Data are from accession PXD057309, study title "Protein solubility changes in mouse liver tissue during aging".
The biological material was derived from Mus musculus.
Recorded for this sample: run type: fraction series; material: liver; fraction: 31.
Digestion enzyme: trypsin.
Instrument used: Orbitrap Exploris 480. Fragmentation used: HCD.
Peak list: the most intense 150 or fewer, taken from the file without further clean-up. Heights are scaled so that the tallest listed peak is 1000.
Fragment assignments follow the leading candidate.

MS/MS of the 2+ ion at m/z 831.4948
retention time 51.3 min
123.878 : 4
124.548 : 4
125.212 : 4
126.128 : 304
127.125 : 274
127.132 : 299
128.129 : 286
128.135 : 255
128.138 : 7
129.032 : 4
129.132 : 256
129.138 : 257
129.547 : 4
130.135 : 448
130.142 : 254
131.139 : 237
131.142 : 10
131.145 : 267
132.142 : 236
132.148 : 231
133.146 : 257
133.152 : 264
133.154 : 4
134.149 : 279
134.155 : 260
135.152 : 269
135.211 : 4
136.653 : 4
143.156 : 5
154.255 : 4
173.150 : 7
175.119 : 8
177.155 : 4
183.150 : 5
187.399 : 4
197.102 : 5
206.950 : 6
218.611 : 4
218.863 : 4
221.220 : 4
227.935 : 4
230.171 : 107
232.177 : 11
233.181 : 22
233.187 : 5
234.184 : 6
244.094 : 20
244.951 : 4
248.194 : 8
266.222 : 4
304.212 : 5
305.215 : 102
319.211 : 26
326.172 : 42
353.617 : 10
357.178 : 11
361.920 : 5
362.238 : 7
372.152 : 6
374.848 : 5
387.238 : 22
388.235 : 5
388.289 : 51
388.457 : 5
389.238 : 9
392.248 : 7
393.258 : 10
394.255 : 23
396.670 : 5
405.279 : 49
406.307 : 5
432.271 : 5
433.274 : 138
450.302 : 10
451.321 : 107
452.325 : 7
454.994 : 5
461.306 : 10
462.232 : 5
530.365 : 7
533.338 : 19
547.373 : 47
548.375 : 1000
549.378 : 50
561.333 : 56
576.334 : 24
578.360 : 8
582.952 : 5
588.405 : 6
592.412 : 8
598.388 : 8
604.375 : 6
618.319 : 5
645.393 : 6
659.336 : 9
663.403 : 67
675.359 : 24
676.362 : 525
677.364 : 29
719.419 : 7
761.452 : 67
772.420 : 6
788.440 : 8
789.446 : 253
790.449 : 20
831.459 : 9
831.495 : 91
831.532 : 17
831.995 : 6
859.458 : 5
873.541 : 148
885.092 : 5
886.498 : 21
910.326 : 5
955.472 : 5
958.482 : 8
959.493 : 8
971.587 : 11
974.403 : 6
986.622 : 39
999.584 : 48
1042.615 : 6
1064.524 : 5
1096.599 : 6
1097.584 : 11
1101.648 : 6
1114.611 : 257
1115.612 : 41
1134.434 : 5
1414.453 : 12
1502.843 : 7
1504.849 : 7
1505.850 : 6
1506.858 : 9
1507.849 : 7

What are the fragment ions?
451.321 = y1+ +K(+304.21), 548.375 = y2+ +P, 663.403 = y3+ +D, 873.541 = y5+ +PL, 986.622 = y6+ +L, 1101.648 = y7+ +D, 433.274 = b1+ +(+304.21)-Q, 561.333 = b2+ +Q, 676.362 = b3+ +D, 789.446 = b4+ +L, 886.498 = b5+ +P, 999.584 = b6+ +L, 1114.611 = b7+ +D, 530.365 = y2-H2O+, 645.393 = y3-H2O+, 659.336 = b3-NH3+, 772.420 = b4-NH3+, 1096.599 = b7-H2O+, 1097.584 = b7-NH3+, 405.279 = a1+, 533.338 = a2+, 761.452 = a4+, 971.587 = a6+, 831.495 = prec++, 244.094 = int QD, 326.172 = int DLP, 357.178 = int QDL, 305.215 = intact tag, 126.128 = reporter, 127.125 = reporter, 127.132 = reporter, 128.129 = reporter, 128.135 = reporter, 128.138 = reporter, 129.132 = reporter, 129.138 = reporter, 130.135 = reporter, 130.142 = reporter, 131.139 = reporter, 131.142 = reporter, 131.145 = reporter, 132.142 = reporter, 132.148 = reporter, 133.146 = reporter, 133.152 = reporter, 133.154 = reporter, 134.149 = reporter, 134.155 = reporter, 135.152 = reporter, 452.325 = y1+ isotope, 549.378 = y2+ isotope, 677.364 = b3+ isotope, 790.449 = b4+ isotope, 831.995 = prec++ isotope, 1115.612 = b7+ isotope

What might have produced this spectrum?
(+304.21)-QQDLPLDPK(+304.21) (0.99)

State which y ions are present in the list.
y1, y2, y3, y5, y6 and y7.

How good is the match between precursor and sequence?
The calculated m/z is 831.4895, so the error is +6.3 ppm.

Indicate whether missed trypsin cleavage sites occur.
Missed sites: 0.